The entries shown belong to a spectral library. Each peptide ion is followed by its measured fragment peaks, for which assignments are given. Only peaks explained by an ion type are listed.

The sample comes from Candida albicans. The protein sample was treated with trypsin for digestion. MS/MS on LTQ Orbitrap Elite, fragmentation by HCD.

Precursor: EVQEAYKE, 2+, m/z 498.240
<pre>
(101.072, 55) = immonium Q
(102.056, 19) = a1
(130.051, 8) = y1-18
(136.077, 53) = immonium Y
(148.061, 20) = y1
(201.088, 7) = internal EA
(201.125, 100) = a2
(211.109, 26) = b2-18
(228.136, 11) = internal VQ
(229.119, 9) = b2
(230.115, 5) = internal QE-28
(240.099, 5) = internal QE-18
(258.110, 26) = internal QE
(259.132, 9) = y2-17
(276.157, 66) = y2
(292.167, 33) = internal YK
(311.136, 12) = internal QEA-18
(329.148, 18) = internal QEA
(339.168, 34) = b3-18
(363.207, 3) = internal AYK
(375.179, 22) = y6-18^2
(439.222, 23) = y3
(468.212, 13) = b4-18
(510.259, 21) = y4
(621.295, 13) = y5-18
(639.303, 16) = y5
(749.345, 7) = y6-18
(750.337, 25) = y6-17
(767.363, 11) = y6
</pre>
Estimated confidence: 0.99

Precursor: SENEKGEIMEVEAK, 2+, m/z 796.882
<pre>
(102.056, 17) = immonium E
(129.103, 100) = y1-18
(130.087, 23) = y1-17
(147.114, 50) = y1
(189.088, 16) = a2
(200.141, 13) = y2-18
(201.125, 35) = y2-17
(217.083, 31) = b2
(218.151, 49) = y2
(329.184, 31) = y3-18
(331.126, 14) = b3
(347.193, 17) = y3
(428.251, 10) = y4-18
(446.262, 11) = y4
(460.168, 13) = b4
(688.839, 16) = y12^2
(774.329, 13) = b7
(1005.497, 41) = y9
(1133.583, 13) = y10
(1147.495, 17) = b10
</pre>
Estimated confidence: 0.99